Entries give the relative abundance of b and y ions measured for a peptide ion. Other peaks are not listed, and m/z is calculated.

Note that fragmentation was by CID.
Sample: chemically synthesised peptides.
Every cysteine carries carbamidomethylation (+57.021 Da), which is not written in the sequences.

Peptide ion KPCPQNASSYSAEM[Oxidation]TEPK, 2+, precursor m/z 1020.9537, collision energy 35
373.21	26	y3
386.19	101	b3
474.26	112	y4
567.26	9	b10++
611.30	133	b5
621.29	175	y5
623.27	30	y11++
658.79	13	y12++
725.34	55	b6
750.33	142	y6
779.84	36	y14++
796.38	258	b7
821.37	146	y7
828.36	180	y15++
834.85	73	b15++
883.41	136	b8
899.37	200	b16++
908.38	798	y16++
908.40	798	y8
956.91	999	y17++
970.44	128	b9
1071.47	151	y9
1133.50	280	b10
1158.50	320	y10
1220.54	108	b11
1245.53	449	y11
1291.57	254	b12
1316.57	203	y12
1420.62	433	b13
1430.61	78	y13
1558.67	10	y14
1567.65	86	b14
1655.72	723	y15
1668.70	92	b15
1797.74	768	b16
1815.75	106	y16
1912.81	12	y17

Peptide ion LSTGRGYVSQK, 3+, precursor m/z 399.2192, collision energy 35
138.09	3	y2++
147.11	3	y1
201.12	95	b2
231.14	6	y4++
258.15	2	b5++
286.66	1	b6++
302.17	2	b3
341.18	3	y6++
359.19	9	b4
362.20	19	y3
368.19	6	b7++
417.73	2	b8++
419.23	1	y7++
447.74	115	y8++
461.24	12	b9++
461.27	12	y4
498.27	999	y9++
515.29	61	b5
525.27	21	b10++
541.78	467	y10++
572.32	1	b6
681.36	1	y6
735.38	1	b7
834.45	1	b8
921.48	1	b9

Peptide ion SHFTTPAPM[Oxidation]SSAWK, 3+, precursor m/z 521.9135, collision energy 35
147.11	1	y1
167.10	1	y2++
186.59	1	b3++
225.10	5	b2
237.11	1	b4++
246.13	2	y4++
333.19	8	y2
336.16	118	b6++
363.17	90	y6++
371.68	249	b7++
372.17	249	b3
404.23	10	y3
411.69	999	y7++
420.21	22	b8++
447.21	5	y8++
473.21	8	b4
491.26	15	y4
493.72	50	b9++
495.74	110	y9++
537.24	12	b10++
546.26	6	y10++
574.26	74	b5
578.29	34	y5
580.76	9	b11++
616.27	8	b12++
670.32	12	y12++
671.31	4	b6
709.31	43	b13++
725.33	29	y6
738.85	1	y13++
742.35	464	b7
822.38	295	y7
839.40	1	b8
893.42	6	y8
986.44	1	b9
990.47	2	y9
1091.52	1	y10
1231.54	1	b12